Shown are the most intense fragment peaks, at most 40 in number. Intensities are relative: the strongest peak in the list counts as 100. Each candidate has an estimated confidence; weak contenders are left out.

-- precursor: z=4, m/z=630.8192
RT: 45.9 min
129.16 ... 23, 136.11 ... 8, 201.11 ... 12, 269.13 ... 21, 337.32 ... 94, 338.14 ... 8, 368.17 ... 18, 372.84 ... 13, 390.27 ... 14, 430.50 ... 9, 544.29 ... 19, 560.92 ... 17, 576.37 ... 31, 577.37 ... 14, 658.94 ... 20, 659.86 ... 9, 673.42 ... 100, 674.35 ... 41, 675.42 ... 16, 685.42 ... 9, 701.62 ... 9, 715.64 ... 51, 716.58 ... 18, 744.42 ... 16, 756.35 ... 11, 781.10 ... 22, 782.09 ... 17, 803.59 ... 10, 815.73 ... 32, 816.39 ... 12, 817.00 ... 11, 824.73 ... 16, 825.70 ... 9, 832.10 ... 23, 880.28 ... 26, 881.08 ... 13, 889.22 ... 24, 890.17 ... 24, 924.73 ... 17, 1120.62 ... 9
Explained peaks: 269.13 is b2, 337.32 is y5++, 368.17 is b3, 372.84 is y6++, 390.27 is y3, 560.92 is b10++, 576.37 is y4, 577.37 is y4 iso1, 658.94 is b12++, 673.42 is y5, 674.35 is y5 iso1, 715.64 is b13++, 744.42 is y6, 781.10 is b14++, 815.73 is b15-H2O++, 817.00 is y14-H2O++, 824.73 is b15++, 889.22 is b16++, 924.73 is b17++, 1120.62 is b10
Rank 1: MHVKSEASLHPVLMSEAPWNTR (prob. 99%)
Chemical formula: C110H174N32O32S2 | Mass error: +2.5 ppm | Cleavages seen: 11 of 21 | From protein: Actin-like protein 6A (ACTL6A, O96019) | Location: 109-130 | Organism: Homo sapiens | Precursor neutral mass: 2519.248 Da | Order not shown by the fragments: M1-H2, K4-H10, P11-V12, N20-R22

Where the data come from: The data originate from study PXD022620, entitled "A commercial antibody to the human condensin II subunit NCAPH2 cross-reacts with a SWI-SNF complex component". The origin of the sample is Homo sapiens. Sample conditions: extract: on-bead tryptic digest of immunoprecipitate; method: Orbitrap Fusion. Digestion of the proteins employed trypsin. Fragmented by HCD. Low-resolution MS/MS; allow 0.5 m/z on fragment masses.